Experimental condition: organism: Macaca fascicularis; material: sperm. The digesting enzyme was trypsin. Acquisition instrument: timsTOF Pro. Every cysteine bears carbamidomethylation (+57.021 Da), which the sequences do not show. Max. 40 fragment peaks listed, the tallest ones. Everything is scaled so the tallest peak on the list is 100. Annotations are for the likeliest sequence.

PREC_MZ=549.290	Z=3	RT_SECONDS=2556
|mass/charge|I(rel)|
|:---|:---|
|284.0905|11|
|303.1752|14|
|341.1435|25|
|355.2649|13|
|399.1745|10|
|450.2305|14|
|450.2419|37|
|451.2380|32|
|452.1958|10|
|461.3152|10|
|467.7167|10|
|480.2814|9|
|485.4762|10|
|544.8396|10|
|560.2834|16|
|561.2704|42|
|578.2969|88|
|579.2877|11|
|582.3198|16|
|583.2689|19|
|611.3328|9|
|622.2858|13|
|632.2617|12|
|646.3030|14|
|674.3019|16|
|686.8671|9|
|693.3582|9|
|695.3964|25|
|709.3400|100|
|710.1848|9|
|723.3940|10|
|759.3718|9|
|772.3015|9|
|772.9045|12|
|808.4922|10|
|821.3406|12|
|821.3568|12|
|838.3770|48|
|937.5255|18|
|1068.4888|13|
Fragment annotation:
303.1752,y2
341.1435,internal PQD
355.2649,b3
450.2419,y3
467.7167,y7-NH3²⁺
561.2704,y4-NH3
578.2969,y4
583.2689,internal PQDLE
646.3030,y10²⁺
695.3964,b6
709.3400,y5
808.4922,b7
821.3568,y6-NH3
838.3770,y6
937.5255,b8
What it could be:
1. LLKPQDLEMQFQR [99%]
Modifications: none | Elemental formula: C73H120N20O21S | Monoisotopic mass: 1644.8658 Da | Share of listed intensity explained: 61% | Bonds covered: 7 of 12 | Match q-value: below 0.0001